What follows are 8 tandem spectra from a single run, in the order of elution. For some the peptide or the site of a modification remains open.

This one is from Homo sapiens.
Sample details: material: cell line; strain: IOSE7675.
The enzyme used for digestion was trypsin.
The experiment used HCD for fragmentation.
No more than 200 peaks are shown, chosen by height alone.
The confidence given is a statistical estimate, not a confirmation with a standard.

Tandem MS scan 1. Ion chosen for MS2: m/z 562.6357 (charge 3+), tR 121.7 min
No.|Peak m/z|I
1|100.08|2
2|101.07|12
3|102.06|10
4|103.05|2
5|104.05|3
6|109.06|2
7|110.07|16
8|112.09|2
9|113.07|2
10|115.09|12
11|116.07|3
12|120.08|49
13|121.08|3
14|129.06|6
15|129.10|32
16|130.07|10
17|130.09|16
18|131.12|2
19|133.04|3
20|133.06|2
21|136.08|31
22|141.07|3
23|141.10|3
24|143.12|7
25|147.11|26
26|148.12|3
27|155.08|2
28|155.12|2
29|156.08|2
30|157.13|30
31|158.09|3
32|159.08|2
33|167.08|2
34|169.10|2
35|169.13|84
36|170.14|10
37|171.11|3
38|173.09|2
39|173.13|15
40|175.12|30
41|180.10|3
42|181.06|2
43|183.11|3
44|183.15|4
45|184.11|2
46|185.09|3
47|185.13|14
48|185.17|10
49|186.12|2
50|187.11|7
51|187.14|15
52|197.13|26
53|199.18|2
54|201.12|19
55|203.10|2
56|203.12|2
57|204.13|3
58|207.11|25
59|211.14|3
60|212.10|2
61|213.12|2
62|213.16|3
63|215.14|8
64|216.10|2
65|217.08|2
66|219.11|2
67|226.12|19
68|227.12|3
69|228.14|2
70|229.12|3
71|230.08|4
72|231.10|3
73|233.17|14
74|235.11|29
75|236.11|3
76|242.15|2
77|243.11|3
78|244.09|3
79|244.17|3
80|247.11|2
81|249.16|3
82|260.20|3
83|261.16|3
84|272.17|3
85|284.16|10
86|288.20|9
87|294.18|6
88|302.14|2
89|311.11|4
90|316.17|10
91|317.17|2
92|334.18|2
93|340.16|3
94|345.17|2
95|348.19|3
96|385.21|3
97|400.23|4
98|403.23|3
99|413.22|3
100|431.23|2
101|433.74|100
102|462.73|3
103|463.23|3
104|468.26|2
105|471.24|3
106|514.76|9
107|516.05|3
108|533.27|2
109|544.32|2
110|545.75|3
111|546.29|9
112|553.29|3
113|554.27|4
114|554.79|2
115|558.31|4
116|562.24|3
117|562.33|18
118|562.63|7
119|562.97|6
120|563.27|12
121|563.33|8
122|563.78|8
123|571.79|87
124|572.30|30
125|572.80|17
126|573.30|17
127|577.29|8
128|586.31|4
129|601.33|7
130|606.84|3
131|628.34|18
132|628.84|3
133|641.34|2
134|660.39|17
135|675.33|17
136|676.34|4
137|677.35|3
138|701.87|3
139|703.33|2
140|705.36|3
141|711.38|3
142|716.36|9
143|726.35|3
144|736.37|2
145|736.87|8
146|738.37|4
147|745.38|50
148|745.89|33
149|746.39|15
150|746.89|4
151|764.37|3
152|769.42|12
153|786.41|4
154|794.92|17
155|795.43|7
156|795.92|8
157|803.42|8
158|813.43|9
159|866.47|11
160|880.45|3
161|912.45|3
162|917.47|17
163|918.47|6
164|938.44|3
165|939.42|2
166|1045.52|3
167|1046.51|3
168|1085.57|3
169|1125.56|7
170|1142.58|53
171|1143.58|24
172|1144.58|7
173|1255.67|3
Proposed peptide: PVSFLPQNKEEIER [0.99]
Theoretical neutral mass: 1684.8784 Da; Intensity explained: 55%
Explained peaks:
* 101.07 = immonium Q
* 102.06 = immonium E
* 112.09 = immonium R-NH3
* 120.08 = immonium F
* 121.08 = immonium F isotope
* 158.09 = y(1)-NH3
* 169.10 = internal VS-H2O
* 169.13 = a(2)
* 170.14 = a(2) isotope
* 175.12 = y(1)
* 183.15 = internal LP-CO
* 187.11 = internal VS
* 197.13 = b(2)
* 207.11 = internal SF-CO
* 211.14 = internal LP
* 226.12 = internal PQ
* 227.12 = internal PQ isotope
* 233.17 = internal FL-CO
* 235.11 = internal SF
* 236.11 = internal SF isotope
* 243.11 = internal QN
* 261.16 = internal FL
* 284.16 = b(3)
* 316.17 = internal VSF-H2O
* 317.17 = internal VSF-H2O isotope
* 334.18 = internal VSF
* 340.16 = internal PQN
* 348.19 = internal SFL
* 403.23 = a(4)
* 413.22 = b(4)-H2O
* 431.23 = b(4)
* 514.76 = y(8)-NH3++
* 544.32 = b(5)
* 546.29 = y(4)
* 571.79 = y(9)++
* 572.30 = y(9)++ isotope
* 572.80 = y(9)++ 2nd isotope
* 573.30 = y(9)++ 3rd isotope
* 628.34 = y(10)++
* 628.84 = y(10)++ isotope
* 675.33 = y(5)
* 701.87 = y(11)++
* 736.87 = y(12)-NH3++
* 745.38 = y(12)++
* 745.89 = y(12)++ isotope
* 746.39 = y(12)++ 2nd isotope
* 746.89 = y(12)++ 3rd isotope
* 769.42 = b(7)
* 794.92 = y(13)++
* 795.43 = y(13)++ isotope
* 795.92 = y(13)++ 2nd isotope
* 803.42 = y(6)
* 917.47 = y(7)
* 918.47 = y(7) isotope
* 1045.52 = y(8)
* 1125.56 = y(9)-NH3
* 1142.58 = y(9)
* 1143.58 = y(9) isotope
* 1144.58 = y(9) 2nd isotope
* 1255.67 = y(10)

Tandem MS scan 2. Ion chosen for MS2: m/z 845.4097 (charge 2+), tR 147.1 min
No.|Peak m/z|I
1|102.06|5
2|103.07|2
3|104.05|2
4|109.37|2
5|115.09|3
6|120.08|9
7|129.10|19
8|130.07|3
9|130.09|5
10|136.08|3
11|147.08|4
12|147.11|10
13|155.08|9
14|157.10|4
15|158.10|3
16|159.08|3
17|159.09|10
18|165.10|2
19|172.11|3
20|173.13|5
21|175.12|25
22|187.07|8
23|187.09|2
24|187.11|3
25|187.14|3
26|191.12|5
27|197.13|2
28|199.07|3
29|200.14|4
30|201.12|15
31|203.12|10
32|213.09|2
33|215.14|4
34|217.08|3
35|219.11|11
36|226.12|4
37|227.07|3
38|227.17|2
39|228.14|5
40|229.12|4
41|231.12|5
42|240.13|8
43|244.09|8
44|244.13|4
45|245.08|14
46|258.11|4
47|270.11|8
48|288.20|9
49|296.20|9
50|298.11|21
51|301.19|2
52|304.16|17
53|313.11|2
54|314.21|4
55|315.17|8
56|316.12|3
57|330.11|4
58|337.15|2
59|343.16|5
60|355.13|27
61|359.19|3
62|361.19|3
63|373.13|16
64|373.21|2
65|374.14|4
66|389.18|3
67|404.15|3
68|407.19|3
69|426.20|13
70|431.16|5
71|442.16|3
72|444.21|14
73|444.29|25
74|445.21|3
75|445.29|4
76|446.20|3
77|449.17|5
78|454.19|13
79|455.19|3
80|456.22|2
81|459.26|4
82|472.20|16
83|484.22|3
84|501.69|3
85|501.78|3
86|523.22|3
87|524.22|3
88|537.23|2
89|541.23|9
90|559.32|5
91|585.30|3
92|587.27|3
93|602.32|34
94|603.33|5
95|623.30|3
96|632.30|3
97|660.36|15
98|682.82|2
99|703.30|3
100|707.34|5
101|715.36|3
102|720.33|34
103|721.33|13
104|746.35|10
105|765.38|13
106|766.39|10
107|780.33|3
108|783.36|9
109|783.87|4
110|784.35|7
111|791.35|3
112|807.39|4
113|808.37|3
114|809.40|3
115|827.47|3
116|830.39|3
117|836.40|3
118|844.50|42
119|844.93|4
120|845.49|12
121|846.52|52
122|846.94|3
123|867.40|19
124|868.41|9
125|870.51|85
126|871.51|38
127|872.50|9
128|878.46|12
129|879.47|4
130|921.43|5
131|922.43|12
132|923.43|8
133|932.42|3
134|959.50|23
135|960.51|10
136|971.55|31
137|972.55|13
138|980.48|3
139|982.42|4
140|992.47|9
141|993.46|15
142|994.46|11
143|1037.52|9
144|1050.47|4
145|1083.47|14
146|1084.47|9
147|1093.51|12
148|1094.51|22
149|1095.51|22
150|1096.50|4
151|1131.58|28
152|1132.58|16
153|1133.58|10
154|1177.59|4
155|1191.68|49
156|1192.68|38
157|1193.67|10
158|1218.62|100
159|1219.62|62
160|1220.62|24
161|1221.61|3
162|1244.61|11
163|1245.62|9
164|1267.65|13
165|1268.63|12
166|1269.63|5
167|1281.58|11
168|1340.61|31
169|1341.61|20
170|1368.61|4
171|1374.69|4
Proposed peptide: EDAGVSC[Carbamidomethyl]TPLTDGVIR [0.99]
Theoretical neutral mass: 1688.8039 Da; Intensity explained: 39%
Explained peaks:
* 102.06 = a(1)
* 175.12 = y(1)
* 217.08 = a(2)
* 226.12 = internal GVS-H2O
* 227.07 = b(2)-H2O
* 228.14 = internal AGV
* 244.09 = internal DAG
* 244.13 = internal GVS
* 245.08 = b(2)
* 288.20 = y(2)
* 298.11 = b(3)-H2O
* 315.17 = internal AGVS
* 316.12 = b(3)
* 343.16 = internal DAGV
* 355.13 = b(4)-H2O
* 373.13 = b(4)
* 374.14 = b(4) isotope
* 444.21 = a(5)
* 444.29 = y(4)
* 445.21 = a(5) isotope
* 445.29 = y(4) isotope
* 454.19 = b(5)-H2O
* 455.19 = b(5)-H2O isotope
* 472.20 = b(5)
* 541.23 = b(6)-H2O
* 559.32 = y(5)
* 660.36 = y(6)
* 836.40 = prec-H2O++
* 870.51 = y(8)
* 871.51 = y(8) isotope
* 971.55 = y(9)
* 972.55 = y(9) isotope
* 1131.58 = y(10)
* 1132.58 = y(10) isotope
* 1133.58 = y(10) 2nd isotope
* 1218.62 = y(11)
* 1219.62 = y(11) isotope
* 1220.62 = y(11) 2nd isotope
* 1374.69 = y(13)

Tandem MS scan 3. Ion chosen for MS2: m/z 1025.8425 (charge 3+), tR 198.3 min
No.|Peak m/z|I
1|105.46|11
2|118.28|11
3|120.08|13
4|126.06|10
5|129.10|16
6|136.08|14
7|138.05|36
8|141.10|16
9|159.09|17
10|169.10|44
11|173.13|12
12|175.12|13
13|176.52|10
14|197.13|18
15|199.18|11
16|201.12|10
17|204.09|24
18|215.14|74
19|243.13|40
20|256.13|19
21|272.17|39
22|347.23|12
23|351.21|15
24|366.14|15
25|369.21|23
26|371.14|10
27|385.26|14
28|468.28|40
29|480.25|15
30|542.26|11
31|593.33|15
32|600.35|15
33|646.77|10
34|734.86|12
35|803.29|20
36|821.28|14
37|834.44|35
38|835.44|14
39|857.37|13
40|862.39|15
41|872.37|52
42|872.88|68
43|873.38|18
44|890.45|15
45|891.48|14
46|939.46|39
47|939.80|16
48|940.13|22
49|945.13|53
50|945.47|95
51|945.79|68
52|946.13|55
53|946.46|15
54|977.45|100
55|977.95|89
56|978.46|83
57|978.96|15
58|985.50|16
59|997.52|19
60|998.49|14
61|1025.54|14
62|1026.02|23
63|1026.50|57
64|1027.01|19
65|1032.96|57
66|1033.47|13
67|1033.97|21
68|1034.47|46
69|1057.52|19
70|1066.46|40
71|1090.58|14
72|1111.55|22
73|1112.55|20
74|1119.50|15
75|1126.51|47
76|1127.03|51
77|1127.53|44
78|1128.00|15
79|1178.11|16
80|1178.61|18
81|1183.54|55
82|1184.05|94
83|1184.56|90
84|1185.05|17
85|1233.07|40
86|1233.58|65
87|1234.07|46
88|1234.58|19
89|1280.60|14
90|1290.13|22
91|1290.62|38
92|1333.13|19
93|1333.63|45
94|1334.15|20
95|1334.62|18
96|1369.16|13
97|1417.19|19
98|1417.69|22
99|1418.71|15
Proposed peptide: ELPASLVNGLQPLPAHQEN[Deamidated]GFSTNGPSGDK [0.80]; or ELPASLVNGLQPLPAHQ[Deamidated]ENGFSTNGPSGDK [0.10]
Same sequence; the site is what is uncertain.
Explained peaks, taking the likeliest candidate:
* 120.08 = immonium F
* 129.10 = y(1)-H2O
* 215.14 = a(2)
* 243.13 = b(2)
* 256.13 = internal PAS
* 480.25 = b(5)-H2O
* 542.26 = y(6)-H2O
* 593.33 = b(6)-H2O
* 646.77 = y(13)-H2O++
* 862.39 = y(9)
* 872.37 = y(17)++
* 872.88 = y(17)++ isotope
* 873.38 = y(17)++ 2nd isotope
* 945.13 = y(28)+++
* 945.47 = y(28)+++ isotope
* 977.45 = y(19)++
* 977.95 = y(19)++ isotope
* 978.46 = y(19)++ 2nd isotope
* 978.96 = y(19)++ 3rd isotope
* 1032.96 = y(20)-NH3++
* 1066.46 = y(11)
* 1126.51 = y(22)++
* 1183.54 = y(23)++
* 1233.07 = y(24)++
* 1233.58 = y(24)++ isotope
* 1280.60 = y(25)-H2O++
* 1333.13 = y(26)++
* 1333.63 = y(26)++ isotope
* 1417.19 = y(28)++
* 1417.69 = y(28)++ isotope

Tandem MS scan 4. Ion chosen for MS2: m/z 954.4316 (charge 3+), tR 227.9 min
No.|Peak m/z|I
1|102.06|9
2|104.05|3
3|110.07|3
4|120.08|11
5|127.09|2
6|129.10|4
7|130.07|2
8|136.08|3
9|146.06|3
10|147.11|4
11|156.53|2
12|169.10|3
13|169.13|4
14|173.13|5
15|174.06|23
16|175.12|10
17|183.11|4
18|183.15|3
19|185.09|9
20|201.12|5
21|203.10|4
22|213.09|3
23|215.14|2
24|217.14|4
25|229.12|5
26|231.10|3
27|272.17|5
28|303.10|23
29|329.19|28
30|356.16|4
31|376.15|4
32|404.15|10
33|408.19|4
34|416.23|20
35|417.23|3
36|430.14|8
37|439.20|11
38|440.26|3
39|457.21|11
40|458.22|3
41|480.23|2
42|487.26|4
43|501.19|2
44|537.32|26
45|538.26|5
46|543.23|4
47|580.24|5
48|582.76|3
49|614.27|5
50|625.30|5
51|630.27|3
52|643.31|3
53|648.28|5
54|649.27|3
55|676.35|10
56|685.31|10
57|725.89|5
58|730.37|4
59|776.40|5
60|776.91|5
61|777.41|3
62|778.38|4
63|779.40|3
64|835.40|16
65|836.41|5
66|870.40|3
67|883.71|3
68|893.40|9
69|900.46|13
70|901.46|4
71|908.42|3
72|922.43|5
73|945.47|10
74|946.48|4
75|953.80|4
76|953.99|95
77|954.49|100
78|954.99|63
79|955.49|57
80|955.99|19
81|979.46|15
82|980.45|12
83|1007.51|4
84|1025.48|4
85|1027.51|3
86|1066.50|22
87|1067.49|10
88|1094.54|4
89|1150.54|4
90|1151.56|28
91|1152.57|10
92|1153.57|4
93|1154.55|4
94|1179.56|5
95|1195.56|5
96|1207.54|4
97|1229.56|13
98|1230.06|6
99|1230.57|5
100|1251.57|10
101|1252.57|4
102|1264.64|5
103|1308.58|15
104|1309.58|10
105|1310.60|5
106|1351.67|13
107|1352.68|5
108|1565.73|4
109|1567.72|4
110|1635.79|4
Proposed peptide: [Acetyl]-METPFYGDEALSGLGGGASGSGGSFASPGR [0.99]
Theoretical neutral mass: 2860.2610 Da; Intensity explained: 33%
Explained peaks:
* 102.06 = immonium E
* 104.05 = immonium M
* 120.08 = immonium F
* 136.08 = immonium Y
* 146.06 = a(1)
* 173.13 = internal LS-CO
* 174.06 = b(1)
* 175.12 = y(1)
* 183.11 = internal LS-H2O
* 185.09 = internal SP
* 201.12 = internal LS
* 203.10 = internal ET-CO
* 213.09 = internal ET-H2O
* 231.10 = internal ET
* 303.10 = b(2)
* 329.19 = y(3)
* 376.15 = a(3)
* 404.15 = b(3)
* 408.19 = internal PFY
* 416.23 = y(4)
* 417.23 = y(4) isotope
* 487.26 = y(5)
* 580.24 = internal PFYGD
* 630.27 = b(5)-H2O
* 648.28 = b(5)
* 778.38 = y(8)
* 835.40 = y(9)
* 836.41 = y(9) isotope
* 922.43 = y(10)
* 979.46 = y(11)
* 1066.50 = y(12)
* 1067.49 = y(12) isotope
* 1229.56 = y(27)++
* 1230.06 = y(27)++ isotope
* 1230.57 = y(27)++ 2nd isotope
* 1251.57 = y(15)
* 1252.57 = y(15) isotope
* 1308.58 = y(16)
* 1309.58 = y(16) isotope
* 1565.73 = y(19)

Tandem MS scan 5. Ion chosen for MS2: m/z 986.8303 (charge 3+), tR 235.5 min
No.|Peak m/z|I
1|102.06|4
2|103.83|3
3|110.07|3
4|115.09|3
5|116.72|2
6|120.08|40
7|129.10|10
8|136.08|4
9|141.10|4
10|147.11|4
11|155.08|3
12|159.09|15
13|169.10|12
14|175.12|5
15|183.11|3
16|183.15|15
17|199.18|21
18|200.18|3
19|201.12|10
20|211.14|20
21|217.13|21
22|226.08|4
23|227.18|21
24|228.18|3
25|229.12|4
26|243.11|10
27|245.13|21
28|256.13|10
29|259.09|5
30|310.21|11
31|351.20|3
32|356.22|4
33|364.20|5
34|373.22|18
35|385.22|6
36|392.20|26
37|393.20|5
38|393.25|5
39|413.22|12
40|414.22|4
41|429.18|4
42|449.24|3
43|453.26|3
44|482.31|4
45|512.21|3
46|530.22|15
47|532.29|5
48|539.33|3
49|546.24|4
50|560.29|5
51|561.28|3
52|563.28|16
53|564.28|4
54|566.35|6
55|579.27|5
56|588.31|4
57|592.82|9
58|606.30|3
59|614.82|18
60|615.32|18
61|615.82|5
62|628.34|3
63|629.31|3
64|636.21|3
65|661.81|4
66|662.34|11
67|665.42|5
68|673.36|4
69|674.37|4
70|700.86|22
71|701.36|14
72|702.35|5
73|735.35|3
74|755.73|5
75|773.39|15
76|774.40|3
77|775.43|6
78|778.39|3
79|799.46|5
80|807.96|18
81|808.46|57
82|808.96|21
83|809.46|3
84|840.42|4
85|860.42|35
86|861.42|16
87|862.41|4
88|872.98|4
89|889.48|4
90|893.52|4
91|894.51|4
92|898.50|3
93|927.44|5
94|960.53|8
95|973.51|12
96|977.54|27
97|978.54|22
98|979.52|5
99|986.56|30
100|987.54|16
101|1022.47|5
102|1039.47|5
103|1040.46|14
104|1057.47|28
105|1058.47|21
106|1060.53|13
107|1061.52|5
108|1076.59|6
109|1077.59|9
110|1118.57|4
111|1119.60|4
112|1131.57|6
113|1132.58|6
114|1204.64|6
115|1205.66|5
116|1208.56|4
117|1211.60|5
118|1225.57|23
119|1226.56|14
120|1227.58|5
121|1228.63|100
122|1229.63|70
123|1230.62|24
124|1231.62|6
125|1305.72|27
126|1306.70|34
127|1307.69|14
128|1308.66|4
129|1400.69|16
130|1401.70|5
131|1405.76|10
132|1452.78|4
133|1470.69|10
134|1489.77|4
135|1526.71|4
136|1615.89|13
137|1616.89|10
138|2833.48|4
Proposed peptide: NQGETPTTEVPAPFFLPASLSANNTPTR isolated at M+1 [0.90]
Theoretical neutral mass: 2956.4567 Da; Intensity explained: 41%
Explained peaks:
* 102.06 = immonium E
* 120.08 = immonium F
* 175.12 = y(1)
* 226.08 = b(2)-NH3
* 243.11 = b(2)
* 256.13 = internal PAS
* 373.22 = y(3)
* 392.20 = internal PFF
* 393.20 = internal PFF isotope
* 413.22 = internal PAPF
* 414.22 = internal PAPF isotope
* 429.18 = b(4)
* 512.21 = b(5)-H2O
* 530.22 = b(5)
* 560.29 = internal PAPFF
* 588.31 = y(5)
* 606.30 = y(12)-NH3++
* 614.82 = y(12)++
* 615.32 = y(12)++ isotope
* 615.82 = y(12)++ 2nd isotope
* 662.34 = y(13)-H2O++
* 702.35 = y(6)
* 773.39 = y(7)
* 774.40 = y(7) isotope
* 860.42 = y(8)
* 861.42 = y(8) isotope
* 973.51 = y(9)
* 1039.47 = b(10)-H2O
* 1040.46 = b(10)-NH3
* 1057.47 = b(10)
* 1058.47 = b(10) isotope
* 1060.53 = y(10)
* 1131.57 = y(11)
* 1132.58 = y(11) isotope
* 1208.56 = b(12)-NH3
* 1211.60 = y(12)-NH3
* 1225.57 = b(12)
* 1228.63 = y(12)
* 1229.63 = y(12) isotope

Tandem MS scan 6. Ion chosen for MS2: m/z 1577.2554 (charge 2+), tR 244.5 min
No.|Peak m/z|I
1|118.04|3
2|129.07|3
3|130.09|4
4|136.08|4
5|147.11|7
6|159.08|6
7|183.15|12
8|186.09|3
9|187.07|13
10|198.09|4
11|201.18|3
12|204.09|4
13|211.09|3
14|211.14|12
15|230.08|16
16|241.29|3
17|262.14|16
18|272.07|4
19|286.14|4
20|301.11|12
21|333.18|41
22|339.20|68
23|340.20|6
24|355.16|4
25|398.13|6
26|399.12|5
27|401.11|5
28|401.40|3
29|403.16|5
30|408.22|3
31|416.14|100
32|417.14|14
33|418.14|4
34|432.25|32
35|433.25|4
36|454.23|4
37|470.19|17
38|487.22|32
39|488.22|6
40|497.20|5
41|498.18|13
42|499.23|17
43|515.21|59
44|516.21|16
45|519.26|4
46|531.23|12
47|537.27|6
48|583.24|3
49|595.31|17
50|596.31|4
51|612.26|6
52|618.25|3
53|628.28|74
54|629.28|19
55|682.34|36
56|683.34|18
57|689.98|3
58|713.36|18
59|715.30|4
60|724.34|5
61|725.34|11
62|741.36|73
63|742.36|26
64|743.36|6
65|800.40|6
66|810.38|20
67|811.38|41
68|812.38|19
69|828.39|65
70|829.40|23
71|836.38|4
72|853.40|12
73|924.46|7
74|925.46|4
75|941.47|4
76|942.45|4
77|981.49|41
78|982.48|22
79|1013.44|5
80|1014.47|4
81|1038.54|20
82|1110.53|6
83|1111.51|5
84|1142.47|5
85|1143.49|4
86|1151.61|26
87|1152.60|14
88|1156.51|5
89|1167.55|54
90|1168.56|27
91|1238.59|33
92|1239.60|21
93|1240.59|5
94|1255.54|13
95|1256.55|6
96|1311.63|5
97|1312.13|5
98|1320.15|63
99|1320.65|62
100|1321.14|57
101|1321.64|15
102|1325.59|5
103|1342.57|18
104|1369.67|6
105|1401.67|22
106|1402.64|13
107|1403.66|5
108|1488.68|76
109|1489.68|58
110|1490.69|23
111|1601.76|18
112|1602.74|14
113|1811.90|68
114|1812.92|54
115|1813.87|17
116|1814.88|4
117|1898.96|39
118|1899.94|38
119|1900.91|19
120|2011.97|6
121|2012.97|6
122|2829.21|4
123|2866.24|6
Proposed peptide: DANDVPIQC[Carbamidomethyl]EISPLISYAGEGLESYVADK [0.99]
Theoretical neutral mass: 3152.4860 Da; Intensity explained: 79%
Explained peaks:
* 129.07 = internal AG
* 130.09 = y(1)-NH3
* 136.08 = immonium Y
* 147.11 = y(1)
* 159.08 = a(2)
* 183.15 = internal PI-CO
* 186.09 = internal AN
* 187.07 = b(2)
* 211.14 = internal PI
* 230.08 = internal ND
* 262.14 = y(2)
* 286.14 = internal VAD
* 301.11 = b(3)
* 333.18 = y(3)
* 339.20 = internal PIQ
* 340.20 = internal PIQ isotope
* 398.13 = b(4)-H2O
* 399.12 = b(4)-NH3
* 403.16 = internal C[Carbamidomethyl]EI
* 416.14 = b(4)
* 417.14 = b(4) isotope
* 418.14 = internal QC[Carbamidomethyl]E
* 432.25 = y(4)
* 433.25 = y(4) isotope
* 487.22 = a(5)
* 488.22 = a(5) isotope
* 497.20 = b(5)-H2O
* 498.18 = b(5)-NH3
* 499.23 = internal PIQC[Carbamidomethyl]
* 515.21 = b(5)
* 516.21 = b(5) isotope
* 531.23 = internal IQC[Carbamidomethyl]E
* 595.31 = y(5)
* 596.31 = y(5) isotope
* 612.26 = b(6)
* 628.28 = internal PIQC[Carbamidomethyl]E
* 629.28 = internal PIQC[Carbamidomethyl]E isotope
* 682.34 = y(6)
* 683.34 = y(6) isotope
* 725.34 = b(7)
* 741.36 = internal PIQC[Carbamidomethyl]EI
* 742.36 = internal PIQC[Carbamidomethyl]EI isotope
* 743.36 = internal PIQC[Carbamidomethyl]EI 2nd isotope
* 811.38 = y(7)
* 812.38 = y(7) isotope
* 836.38 = b(8)-NH3
* 853.40 = b(8)
* 924.46 = y(8)
* 925.46 = y(8) isotope
* 941.47 = y(18)-NH3++
* 981.49 = y(9)
* 1013.44 = b(9)
* 1110.53 = y(10)
* 1142.47 = b(10)
* 1167.55 = y(11)
* 1168.56 = y(11) isotope
* 1238.59 = y(12)
* 1239.60 = y(12) isotope
* 1255.54 = b(11)
* 1256.55 = b(11) isotope
* 1311.63 = y(24)-NH3++
* 1312.13 = y(24)-NH3++ isotope
* 1320.15 = y(24)++
* 1320.65 = y(24)++ isotope
* 1321.14 = y(24)++ 2nd isotope
* 1321.64 = y(24)++ 3rd isotope
* 1325.59 = b(12)-NH3
* 1342.57 = b(12)
* 1369.67 = y(25)++
* 1401.67 = y(13)
* 1488.68 = y(14)
* 1489.68 = y(14) isotope
* 1490.69 = y(14) 2nd isotope
* 1601.76 = y(15)
* 1811.90 = y(17)
* 1812.92 = y(17) isotope
* 1898.96 = y(18)

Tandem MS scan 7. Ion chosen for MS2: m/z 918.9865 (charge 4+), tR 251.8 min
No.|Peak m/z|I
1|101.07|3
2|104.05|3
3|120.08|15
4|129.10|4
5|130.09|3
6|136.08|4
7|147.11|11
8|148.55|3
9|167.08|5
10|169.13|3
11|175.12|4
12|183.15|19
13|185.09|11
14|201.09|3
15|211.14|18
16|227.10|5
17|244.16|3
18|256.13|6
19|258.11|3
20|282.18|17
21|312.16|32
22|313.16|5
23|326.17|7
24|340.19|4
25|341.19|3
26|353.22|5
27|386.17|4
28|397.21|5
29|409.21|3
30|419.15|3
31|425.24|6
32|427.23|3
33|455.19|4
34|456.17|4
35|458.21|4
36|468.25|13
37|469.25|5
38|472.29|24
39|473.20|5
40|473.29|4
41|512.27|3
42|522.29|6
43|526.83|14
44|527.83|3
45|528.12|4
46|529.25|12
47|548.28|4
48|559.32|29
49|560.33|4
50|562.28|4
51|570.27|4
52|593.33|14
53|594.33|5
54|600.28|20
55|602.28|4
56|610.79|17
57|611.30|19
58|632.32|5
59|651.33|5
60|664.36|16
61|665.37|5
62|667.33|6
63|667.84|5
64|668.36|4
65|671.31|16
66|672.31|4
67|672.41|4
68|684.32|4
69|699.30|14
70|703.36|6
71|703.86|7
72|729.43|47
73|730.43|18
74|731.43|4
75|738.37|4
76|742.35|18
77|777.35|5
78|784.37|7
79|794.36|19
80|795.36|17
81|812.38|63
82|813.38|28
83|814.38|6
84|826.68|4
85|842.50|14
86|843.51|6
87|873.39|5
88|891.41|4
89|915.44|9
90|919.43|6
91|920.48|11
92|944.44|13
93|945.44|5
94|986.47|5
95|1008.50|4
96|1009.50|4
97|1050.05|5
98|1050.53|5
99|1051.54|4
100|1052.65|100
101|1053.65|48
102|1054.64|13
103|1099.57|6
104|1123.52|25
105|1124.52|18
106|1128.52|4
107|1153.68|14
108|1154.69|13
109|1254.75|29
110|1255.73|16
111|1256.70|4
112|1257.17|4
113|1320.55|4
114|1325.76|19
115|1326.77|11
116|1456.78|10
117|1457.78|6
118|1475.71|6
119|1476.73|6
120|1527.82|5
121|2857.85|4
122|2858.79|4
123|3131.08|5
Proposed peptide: QEQSPELPVDPLAAPSAMAAAAAMATTPLLGLSPLSR [0.99]
Theoretical neutral mass: 3671.8903 Da; Intensity explained: 65%
Explained peaks:
* 101.07 = a(1)
* 104.05 = immonium M
* 167.08 = internal SP-H2O
* 175.12 = y(1)
* 183.15 = internal LP-CO
* 185.09 = internal SP
* 211.14 = internal LP
* 227.10 = internal PE
* 256.13 = internal APS
* 258.11 = b(2)
* 282.18 = internal PLA
* 312.16 = internal PVD
* 313.16 = internal PVD isotope
* 326.17 = internal DPL
* 340.19 = internal PEL
* 353.22 = internal PLAA
* 386.17 = b(3)
* 397.21 = internal DPLA
* 409.21 = internal PVDP
* 425.24 = internal LPVD
* 455.19 = b(4)-H2O
* 456.17 = b(4)-NH3
* 458.21 = internal PSAMA
* 472.29 = y(4)
* 473.20 = b(4)
* 473.29 = y(4) isotope
* 522.29 = internal PVDPL
* 526.83 = y(10)++
* 529.25 = internal PSAMAA
* 559.32 = y(5)
* 560.33 = y(5) isotope
* 593.33 = internal PVDPLA
* 594.33 = internal PVDPLA isotope
* 672.41 = y(6)
* 699.30 = b(6)
* 729.43 = y(7)
* 730.43 = y(7) isotope
* 731.43 = y(7) 2nd isotope
* 794.36 = b(7)-H2O
* 795.36 = b(7)-NH3
* 812.38 = b(7)
* 813.38 = b(7) isotope
* 814.38 = b(7) 2nd isotope
* 842.50 = y(8)
* 843.51 = y(8) isotope
* 891.41 = b(8)-H2O
* 1008.50 = b(9)
* 1009.50 = b(9) isotope
* 1052.65 = y(10)
* 1053.65 = y(10) isotope
* 1099.57 = y(23)++
* 1123.52 = b(10)
* 1124.52 = b(10) isotope
* 1153.68 = y(11)
* 1154.69 = y(11) isotope
* 1254.75 = y(12)
* 1325.76 = y(13)
* 1326.77 = y(13) isotope

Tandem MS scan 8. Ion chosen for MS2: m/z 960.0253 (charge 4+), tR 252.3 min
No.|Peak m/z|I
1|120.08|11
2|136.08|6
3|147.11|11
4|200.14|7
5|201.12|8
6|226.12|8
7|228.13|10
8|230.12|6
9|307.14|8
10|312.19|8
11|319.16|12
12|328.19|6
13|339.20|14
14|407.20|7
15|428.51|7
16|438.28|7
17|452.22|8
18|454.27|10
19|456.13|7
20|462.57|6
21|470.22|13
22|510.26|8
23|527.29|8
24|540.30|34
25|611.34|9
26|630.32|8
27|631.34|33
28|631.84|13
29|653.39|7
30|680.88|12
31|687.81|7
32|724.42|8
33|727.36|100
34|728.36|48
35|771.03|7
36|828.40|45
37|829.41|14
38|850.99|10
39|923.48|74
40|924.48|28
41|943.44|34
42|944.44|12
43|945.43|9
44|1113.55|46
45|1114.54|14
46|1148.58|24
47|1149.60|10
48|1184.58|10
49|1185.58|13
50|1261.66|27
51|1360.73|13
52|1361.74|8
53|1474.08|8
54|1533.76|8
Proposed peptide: GPSVEPGSIVPQIVLNIDLAPTILDIAGLDTPPDVDGK isolated at M+1 [0.90]
Theoretical neutral mass: 3835.0507 Da; Intensity explained: 70%
Explained peaks:
* 147.11 = y(1)
* 200.14 = internal LN-CO
* 201.12 = internal SI
* 226.12 = internal PQ
* 228.13 = internal LN
* 312.19 = internal PTI
* 319.16 = y(3)
* 339.20 = internal PQI
* 452.22 = b(5)-H2O
* 454.27 = internal PGSIV
* 470.22 = b(5)
* 540.30 = internal PTILD
* 630.32 = y(6)
* 727.36 = y(7)
* 728.36 = y(7) isotope
* 828.40 = y(8)
* 829.41 = y(8) isotope
* 923.48 = b(10)
* 943.44 = y(9)
* 944.44 = y(9) isotope
* 1113.55 = y(11)
* 1148.58 = b(12)
* 1184.58 = y(12)
* 1185.58 = y(12) isotope
* 1261.66 = b(13)
* 1360.73 = b(14)
* 1361.74 = b(14) isotope